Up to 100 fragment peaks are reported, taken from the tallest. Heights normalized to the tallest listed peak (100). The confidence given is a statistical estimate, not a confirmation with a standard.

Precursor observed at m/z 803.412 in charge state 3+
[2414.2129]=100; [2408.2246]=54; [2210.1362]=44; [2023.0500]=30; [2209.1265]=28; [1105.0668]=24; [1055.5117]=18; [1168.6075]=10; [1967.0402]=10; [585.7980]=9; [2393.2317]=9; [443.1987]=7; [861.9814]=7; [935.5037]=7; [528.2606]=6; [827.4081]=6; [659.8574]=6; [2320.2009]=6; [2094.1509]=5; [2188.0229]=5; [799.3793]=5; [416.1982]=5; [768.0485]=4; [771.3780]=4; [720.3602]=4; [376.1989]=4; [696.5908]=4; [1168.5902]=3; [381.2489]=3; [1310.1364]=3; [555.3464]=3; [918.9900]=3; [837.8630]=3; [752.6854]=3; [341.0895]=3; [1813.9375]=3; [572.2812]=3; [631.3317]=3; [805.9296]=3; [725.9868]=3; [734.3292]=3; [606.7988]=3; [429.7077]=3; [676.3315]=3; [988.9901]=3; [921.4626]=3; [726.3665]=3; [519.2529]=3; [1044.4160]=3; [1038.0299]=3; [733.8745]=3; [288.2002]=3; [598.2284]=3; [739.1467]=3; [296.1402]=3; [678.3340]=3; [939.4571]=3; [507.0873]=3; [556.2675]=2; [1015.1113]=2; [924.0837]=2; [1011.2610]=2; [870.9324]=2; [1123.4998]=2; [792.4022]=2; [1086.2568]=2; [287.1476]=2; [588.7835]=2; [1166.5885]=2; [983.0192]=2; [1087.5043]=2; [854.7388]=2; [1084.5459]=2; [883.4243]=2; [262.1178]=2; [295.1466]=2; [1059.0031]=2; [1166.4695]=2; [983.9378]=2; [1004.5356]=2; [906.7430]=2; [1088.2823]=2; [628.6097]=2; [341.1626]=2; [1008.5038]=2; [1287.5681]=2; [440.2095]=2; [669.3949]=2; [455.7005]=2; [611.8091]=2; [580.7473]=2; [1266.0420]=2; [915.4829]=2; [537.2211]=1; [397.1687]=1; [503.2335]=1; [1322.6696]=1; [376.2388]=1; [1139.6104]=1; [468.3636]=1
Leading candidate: AQWGENLQVTLIPTHDTEVTR [0.90]
Chemical formula: C105H166N30O35
Monoisotopic mass: 2407.2132 Da
Matched intensity: 42%
Bonds covered: 9 of 20
Precursor neutral mass: 2407.214 Da
Marked peaks: 443.1987 [b4] | 519.2529 [y9-18^2] | 528.2606 [y9^2] | 720.3602 [y6] | 771.3780 [a7] | 799.3793 [b7] | 861.9814 [y15^2] | 918.9900 [y16^2] | 1008.5038 [b9-18] | 1055.5117 [y9] | 1105.0668 [y19^2] | 1168.5902 [y10] | 2023.0500 [y18] | 2209.1265 [y19] | 2210.1362 [y19 13C] | 2320.2009 [y20-17] | 2408.2246 [prec]

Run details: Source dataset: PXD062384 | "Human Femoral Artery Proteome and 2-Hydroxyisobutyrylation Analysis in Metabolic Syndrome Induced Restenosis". Organism of origin: Homo sapiens. The protein sample was treated with trypsin for digestion. The instrument used was timsTOF Pro. Peaks come from MaxQuant's processed lists, in which most multiply charged fragments are given as 1+.